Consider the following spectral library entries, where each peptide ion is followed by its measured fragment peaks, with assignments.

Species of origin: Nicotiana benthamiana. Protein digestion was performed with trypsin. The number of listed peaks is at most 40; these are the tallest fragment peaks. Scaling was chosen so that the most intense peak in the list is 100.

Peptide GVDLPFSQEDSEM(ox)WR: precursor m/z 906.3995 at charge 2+
205.100 14
272.119 8 b3
286.138 8
357.214 12 a4
358.220 15
385.210 27 b4
401.219 10
454.265 8
509.239 13
524.076 7
626.226 7
629.326 7 b6
634.302 13
658.377 8
671.270 11
705.265 7
705.796 7 y11-NH3²⁺
711.797 13
714.221 10
714.297 100 y11²⁺
716.350 12 b7
722.392 8
731.345 12
734.370 13
740.263 7
753.386 7
756.430 8
771.342 7
828.361 11 y13²⁺
839.338 10 y6
848.430 10
888.712 9
897.385 10 precursor-H2O²⁺
968.382 13 y7
1079.423 9 y8-NH3
1096.436 7 y8
1184.473 12
1364.605 7
1428.593 15
1812.784 79
Chance of being right: 99%